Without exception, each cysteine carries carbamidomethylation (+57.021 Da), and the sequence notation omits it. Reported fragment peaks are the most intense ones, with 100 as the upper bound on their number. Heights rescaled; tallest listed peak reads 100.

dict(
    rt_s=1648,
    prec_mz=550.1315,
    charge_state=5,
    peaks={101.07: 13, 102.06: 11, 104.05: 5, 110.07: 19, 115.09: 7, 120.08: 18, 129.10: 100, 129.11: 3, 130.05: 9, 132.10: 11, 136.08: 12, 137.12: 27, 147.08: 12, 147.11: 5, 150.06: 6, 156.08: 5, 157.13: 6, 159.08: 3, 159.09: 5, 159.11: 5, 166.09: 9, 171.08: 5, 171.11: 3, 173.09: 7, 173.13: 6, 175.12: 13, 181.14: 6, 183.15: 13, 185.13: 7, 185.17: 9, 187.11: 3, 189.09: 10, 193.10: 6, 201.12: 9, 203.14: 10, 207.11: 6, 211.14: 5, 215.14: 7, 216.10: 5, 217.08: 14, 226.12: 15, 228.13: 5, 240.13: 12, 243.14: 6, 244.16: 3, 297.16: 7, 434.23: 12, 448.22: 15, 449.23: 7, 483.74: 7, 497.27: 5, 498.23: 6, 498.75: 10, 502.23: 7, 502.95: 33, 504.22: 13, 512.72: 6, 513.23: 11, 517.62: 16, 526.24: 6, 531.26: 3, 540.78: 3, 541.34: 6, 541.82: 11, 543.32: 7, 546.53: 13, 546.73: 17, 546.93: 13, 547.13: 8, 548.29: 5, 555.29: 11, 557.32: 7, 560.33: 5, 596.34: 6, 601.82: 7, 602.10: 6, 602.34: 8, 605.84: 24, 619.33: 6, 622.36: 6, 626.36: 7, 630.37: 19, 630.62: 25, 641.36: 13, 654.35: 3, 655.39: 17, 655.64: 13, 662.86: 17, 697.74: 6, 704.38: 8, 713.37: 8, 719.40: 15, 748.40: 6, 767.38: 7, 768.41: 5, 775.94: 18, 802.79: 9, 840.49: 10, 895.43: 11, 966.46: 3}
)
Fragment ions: 102.06 = imm. E | 110.07 = imm. H | 129.11 = imm. R | 175.12 = y1 | 211.14 = b2-NH3 | 244.16 = y4²⁺ | 434.23 = y7²⁺ | 498.75 = y8²⁺ | 517.62 = y13³⁺ | 546.53 = prec-NH3⁵⁺ | 546.73 = prec-NH3⁵⁺ M+1 | 546.93 = prec-NH3⁵⁺ M+2 | 547.13 = prec-NH3⁵⁺ M+3 | 555.29 = y9²⁺ | 560.33 = y14³⁺ | 619.33 = y10²⁺ | 654.35 = y11-NH3²⁺ | 662.86 = y11²⁺ | 697.74 = y18³⁺ | 719.40 = y12²⁺ | 775.94 = y13²⁺
Best candidate: KVLGEKGKNIKIISKIENHEGVRR picked at isotope +1 (prob. 85%)
PTMs: none; Calculated mass: 2744.6137 Da; Intensity explained: 22%; Backbone bonds with an ion: 11 of 23; Source protein: Pyruvate kinase PKM (PKM, P14618); Protein positions: 256-279; Neutral mass: 2745.621 Da (M+1 peak); Order not shown by the fragments: K1-K6, G7-I10, N18-E20, G21-R23

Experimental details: Sample species: Homo sapiens. Experimental condition: material: cell lysate; method: SILAC, Q Exactive; silac pair: MCF-10A vs MCF-7. Protease used: trypsin. Fragmentation mode: HCD.